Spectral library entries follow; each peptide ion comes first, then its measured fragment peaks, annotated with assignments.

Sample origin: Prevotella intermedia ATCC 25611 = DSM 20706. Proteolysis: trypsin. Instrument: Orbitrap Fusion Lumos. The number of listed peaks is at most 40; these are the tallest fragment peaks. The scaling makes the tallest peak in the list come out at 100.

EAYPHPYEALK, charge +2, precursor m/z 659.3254
> 110.071   21 <H immonium>
> 129.102   64 <y1-H2O>
> 130.086   24 <y1-NH3>
> 136.075   79 <Y immonium>
> 147.112   45 <y1>
> 155.081   7
> 166.061   11
> 171.149   11
> 173.092   17 <a2>
> 175.118   11
> 183.076   9 <b2-H2O>
> 199.144   8
> 201.087   42 <b2>
> 201.123   7
> 207.124   16 <int PH-CO>
> 227.102   14
> 235.118   43 <int PH>
> 260.196   13 <y2>
> 331.234   9 <y3>
> 390.165   7 <int PYE>
> 429.229   26 <y7^2>
> 461.203   17 <b4>
> 477.756   27 <y8^2>
> 574.285   9 <int PYEAL>
> 580.250   11 <b5-H2O>
> 598.261   10 <b5>
> 623.338   7 <y5>
> 650.322   17 <p-H2O^2>
> 695.313   10 <b6>
> 713.357   11
> 720.392   100 <y6>
> 777.354   11
> 808.398   9
> 839.440   9 <y7-H2O>
> 857.451   14 <y7>
> 954.503   43 <y8>
> 987.422   7 <b8>
> 1040.446   12 <b9-H2O>
> 1058.456   10 <b9>
> 1117.591   7
Assignment confidence: 0.99

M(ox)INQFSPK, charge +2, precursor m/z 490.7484
> 84.080   26 <K-NH3 immonium>
> 86.096   63 <L/I immonium>
> 89.071   11
> 101.071   11 <Q immonium>
> 102.055   8
> 110.071   14
> 115.086   9
> 120.080   38 <F immonium>
> 129.102   44 <y1-H2O>
> 130.086   12 <y1-NH3>
> 136.076   16
> 141.102   8
> 147.113   32 <y1>
> 169.133   52
> 175.119   34
> 212.103   11
> 226.155   15 <y2-H2O>
> 233.132   100 <a2>
> 243.109   20 <int NQ>
> 244.165   64 <y2>
> 261.127   10 <b2>
> 283.140   8
> 311.171   8 <b3-CH4SO>
> 331.198   38 <y3>
> 375.174   8
> 375.201   8
> 422.222   18
> 458.221   15
> 458.748   28 <p-CH4SO^2>
> 462.209   18
> 477.210   8 <int NQFS>
> 478.266   16 <y4>
> 589.299   12 <y5-NH3>
> 591.252   20
> 606.326   13 <y5>
> 704.340   14
> 720.368   70 <y6>
> 749.395   40
> 833.453   12 <y7>
> 843.436   41
Assignment confidence: 0.99